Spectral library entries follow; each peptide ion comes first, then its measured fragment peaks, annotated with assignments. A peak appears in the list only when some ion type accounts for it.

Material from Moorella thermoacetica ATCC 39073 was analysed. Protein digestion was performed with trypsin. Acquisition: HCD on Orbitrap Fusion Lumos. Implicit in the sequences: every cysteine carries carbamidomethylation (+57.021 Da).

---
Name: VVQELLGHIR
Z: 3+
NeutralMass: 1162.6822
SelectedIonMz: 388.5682
peaks:
  110.072: 6  # Imm-H
  158.093: 9  # y1-NH3
  171.149: 22  # a2
  175.119: 100  # y1
  199.145: 4  # b2
  288.203: 5  # y2
  425.261: 3  # y3
  474.276: 7  # y8-H2O++
  482.283: 20  # y4
  595.367: 12  # y5
  708.449: 9  # y6
  837.491: 9  # y7
Confidence in the match: very high, 99%

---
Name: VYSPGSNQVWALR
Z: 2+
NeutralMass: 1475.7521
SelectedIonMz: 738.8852
peaks:
  136.076: 36  # Imm-Y
  155.082: 10  # int. PG
  157.097: 9  # int. SP-CO
  158.092: 6  # y1-NH3
  175.119: 43  # y1
  185.091: 6  # int. SP
  224.103: 7  # int. SPG-H2O
  235.144: 48  # a2
  242.114: 12  # int. SPG
  251.102: 6  # int. YS
  263.139: 28  # b2
  271.176: 7  # y2-NH3
  288.203: 100  # y2
  350.170: 9  # b3
  356.156: 5  # int. PGSN
  359.241: 17  # y3
  545.321: 37  # y4
  555.293: 13  # y10-H2O++
  564.302: 86  # y10++
  583.284: 7  # int. PGSNQV
  598.809: 6  # y11-H2O++
  607.818: 19  # y11++
  644.390: 21  # y5
  772.442: 16  # y6
  886.492: 18  # y7
  973.521: 27  # y8
  1030.541: 56  # y9
  1127.596: 89  # y10
  1214.629: 46  # y11
Confidence in the match: very high, 99%

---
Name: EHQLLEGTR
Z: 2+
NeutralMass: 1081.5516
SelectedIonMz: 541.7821
peaks:
  110.072: 22  # Imm-H
  158.093: 7  # y1-NH3
  175.119: 31  # y1
  239.115: 8  # a2
  243.134: 4  # int. LE
  249.098: 61  # b2-H2O
  266.125: 11  # int. HQ
  267.109: 55  # b2
  333.188: 30  # y3
  377.157: 34  # b3-H2O
  395.167: 24  # b3
  399.727: 5  # y7-H2O++
  445.206: 5  # y4-NH3
  462.232: 27  # y4
  477.263: 16  # y8++
  490.240: 9  # b4-H2O
  575.316: 47  # y5
  688.400: 70  # y6
  798.447: 14  # y7-H2O
  799.432: 25  # y7-NH3
  816.458: 100  # y7
Confidence in the match: very high, 99%

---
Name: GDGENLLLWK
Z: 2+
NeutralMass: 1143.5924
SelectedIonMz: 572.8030
peaks:
  129.102: 30  # y1-H2O
  130.087: 37  # y1-NH3
  147.113: 53  # y1
  159.092: 25  # Imm-W
  173.056: 37  # b2
  316.166: 18  # y2-NH3
  333.192: 100  # y2
  446.276: 65  # y3
  456.138: 15  # b5-NH3
  559.362: 48  # y4
  672.446: 30  # y5
  786.488: 59  # y6
  915.537: 25  # y7
  972.549: 33  # y8
Confidence in the match: very high, 99%

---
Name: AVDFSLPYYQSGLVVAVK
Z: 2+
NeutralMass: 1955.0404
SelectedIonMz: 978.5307
peaks:
  120.081: 14  # Imm-F
  129.102: 13  # y1-H2O
  136.076: 16  # Imm-Y
  143.118: 24  # a2
  147.113: 15  # y1
  171.113: 20  # b2
  246.181: 8  # y2
  270.181: 12  # int. GLV
  286.140: 54  # b3
  317.219: 14  # y3
  332.124: 45  # int. DFS-H2O
  350.135: 19  # int. DFS
  357.216: 8  # int. SGLV
  416.287: 17  # y4
  424.185: 17  # int. PYY
  502.226: 9  # b5-H2O
  515.357: 15  # y5
  520.240: 9  # b5
  552.245: 29  # int. PYYQ
  639.277: 10  # int. PYYQS
  662.370: 10  # y12++
  685.466: 12  # y7
  696.297: 9  # int. PYYQSG
  772.495: 21  # y8
  900.558: 13  # y9
  1063.615: 21  # y10
  1226.671: 9  # y11
  1323.733: 100  # y12
Confidence in the match: very high, 99%